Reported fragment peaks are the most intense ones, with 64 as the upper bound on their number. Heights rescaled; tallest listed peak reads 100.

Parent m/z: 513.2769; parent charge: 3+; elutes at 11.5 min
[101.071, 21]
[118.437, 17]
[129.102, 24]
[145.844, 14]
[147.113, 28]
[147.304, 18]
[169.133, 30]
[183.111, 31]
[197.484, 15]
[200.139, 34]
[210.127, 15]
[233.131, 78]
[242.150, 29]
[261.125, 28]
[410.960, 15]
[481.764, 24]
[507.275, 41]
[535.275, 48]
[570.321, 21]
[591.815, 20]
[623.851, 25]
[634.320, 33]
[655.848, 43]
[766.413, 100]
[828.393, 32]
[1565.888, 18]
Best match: QVGAILQGHPDM[Oxidation]KK
Probability: 90%
Competing matches: none in contention
PTMs: oxidation on M12
Molecular formula: C66H112N20O20S
Monoisotopic mass: 1536.8082 Da
Explained intensity: 52%
Bond coverage: 6 of 13
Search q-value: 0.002
Precursor neutral mass: 1536.809 Da
Order taken from the database: Q1-V2, G3-A4, L6-Q7, G8-H9, P10-K13
Identified fragments: 535.275 [y9 2+] | 655.848 [y12 2+] | 507.275 [precursor-H2O 3+] | 200.139 [a2] | 634.320 [y5] | 828.393 [y7] | 242.150 [internal-GAI] | 147.113 [y1] | 623.851 [y12-CH4SO 2+] | 129.102 [y1-H2O] | 101.071 [a1] | 570.321 [y5-CH4SO] | 591.815 [y10 2+] | 210.127 [b2-H2O]

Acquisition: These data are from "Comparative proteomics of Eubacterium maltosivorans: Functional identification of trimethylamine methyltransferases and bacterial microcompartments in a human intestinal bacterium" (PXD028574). The biological material was derived from Eubacterium maltosivorans. Eubacterium maltosivorans, a human gut bacterium, was grown on different quaternary amines (carnitine, choline, betaine) and a further condition to identify proteins such as trimethylamine methyltransferases and bacterial microcompartment proteins involved in their degradation. Each condition was done in two biological replicates and analysed by shotgun proteomics. Recorded for this sample: material: cells; medium: basal medium with 2.5 g/L peptone and 2.5 g/L yeast extract; time: late exponential phase. The proteins had been digested by trypsin. The fragmentation method was HCD, and the measurements were made on Orbitrap Exploris 480.